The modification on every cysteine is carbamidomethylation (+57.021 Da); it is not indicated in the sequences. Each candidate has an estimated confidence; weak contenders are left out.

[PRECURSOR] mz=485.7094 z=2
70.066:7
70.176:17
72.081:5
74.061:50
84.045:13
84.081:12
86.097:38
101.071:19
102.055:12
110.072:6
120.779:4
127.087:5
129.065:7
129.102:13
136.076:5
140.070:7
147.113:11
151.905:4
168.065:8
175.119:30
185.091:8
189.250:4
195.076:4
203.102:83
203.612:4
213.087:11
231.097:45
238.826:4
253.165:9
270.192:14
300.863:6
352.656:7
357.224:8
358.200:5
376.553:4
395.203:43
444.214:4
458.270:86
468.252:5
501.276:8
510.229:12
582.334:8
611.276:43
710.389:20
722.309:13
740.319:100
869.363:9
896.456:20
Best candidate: TEETDGYR, probability 99%
Mods: none
Monoisotopic mass: 969.4040 Da
Taxon: Pseudomonas aeruginosa
Residues whose order the peaks leave open: G6-Y7
Labelled peaks: 175.119: y1; 395.203: y3; 510.229: y4; 611.276: y5; 740.319: y6; 869.363: y7; 231.097: b2; 722.309: y6-H2O; 213.087: b2-H2O; 74.061: a1; 203.102: a2; 84.045: imm. E-H2O; 102.055: imm. E; 136.076: imm. Y

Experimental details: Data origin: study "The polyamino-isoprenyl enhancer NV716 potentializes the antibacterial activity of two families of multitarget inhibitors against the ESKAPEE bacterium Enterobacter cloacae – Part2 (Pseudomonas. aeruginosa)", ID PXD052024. In terms of species, the sample is from Pseudomonas aeruginosa BWHPSA046. Experimental condition: strain: PAO1; material: total cell lysate; extract: streptavidin enrichment of desthiobiotin-clicked proteins. Digestion of the proteins employed trypsin. Spectra from Q Exactive Plus. The software merged each recognised isotope cluster into one peak at charge 1.